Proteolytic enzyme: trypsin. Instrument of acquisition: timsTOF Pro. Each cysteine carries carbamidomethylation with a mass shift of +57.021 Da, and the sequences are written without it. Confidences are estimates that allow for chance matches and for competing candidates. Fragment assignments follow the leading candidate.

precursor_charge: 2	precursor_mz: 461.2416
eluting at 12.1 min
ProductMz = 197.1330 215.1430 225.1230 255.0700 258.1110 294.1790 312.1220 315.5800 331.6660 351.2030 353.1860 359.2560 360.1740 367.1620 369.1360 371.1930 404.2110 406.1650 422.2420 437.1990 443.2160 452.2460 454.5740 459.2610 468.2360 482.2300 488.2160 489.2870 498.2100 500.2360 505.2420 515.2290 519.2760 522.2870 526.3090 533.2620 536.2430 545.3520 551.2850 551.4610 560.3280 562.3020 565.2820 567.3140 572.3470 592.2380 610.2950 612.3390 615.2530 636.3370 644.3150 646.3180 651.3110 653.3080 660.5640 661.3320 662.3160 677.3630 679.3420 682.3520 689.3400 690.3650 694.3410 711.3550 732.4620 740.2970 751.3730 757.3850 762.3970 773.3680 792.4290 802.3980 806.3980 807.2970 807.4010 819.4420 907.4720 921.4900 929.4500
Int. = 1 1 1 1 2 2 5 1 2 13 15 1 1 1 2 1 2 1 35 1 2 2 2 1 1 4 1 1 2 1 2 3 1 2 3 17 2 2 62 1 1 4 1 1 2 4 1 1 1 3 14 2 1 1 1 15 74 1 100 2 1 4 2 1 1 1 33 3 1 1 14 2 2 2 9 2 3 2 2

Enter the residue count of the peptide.
Residue count: 8.

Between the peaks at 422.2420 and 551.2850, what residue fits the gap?
It works out to 129.0430, which fits glutamate (E) (residue mass 129.0426).

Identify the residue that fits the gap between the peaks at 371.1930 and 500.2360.
The gap amounts to 129.0430; the matching residue is glutamate (E) at residue mass 129.0426.

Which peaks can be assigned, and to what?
{"294.1790": "y2+", "351.2030": "y3+", "422.2420": "y4+", "551.2850": "y5+", "679.3420": "y6+", "792.4290": "y7+", "371.1930": "b3+", "500.2360": "b4+", "661.3320": "y6-H2O+", "662.3160": "y6-NH3+", "331.6660": "y6-NH3++", "225.1230": "b2-H2O+", "353.1860": "b3-H2O+", "482.2300": "b4-H2O+", "215.1430": "a2+", "258.1110": "QE internal"}

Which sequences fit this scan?
ELQEAGFK (99%)

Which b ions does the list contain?
b3 and b4.

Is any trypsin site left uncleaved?
It has none.

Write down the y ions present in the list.
y2, y3, y4, y5, y6 and y7.

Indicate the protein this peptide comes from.
Methyltransferase domain-containing protein (L917_13279, W2KT87), residues 214 to 221 (other genes whose proteins hold it: 2).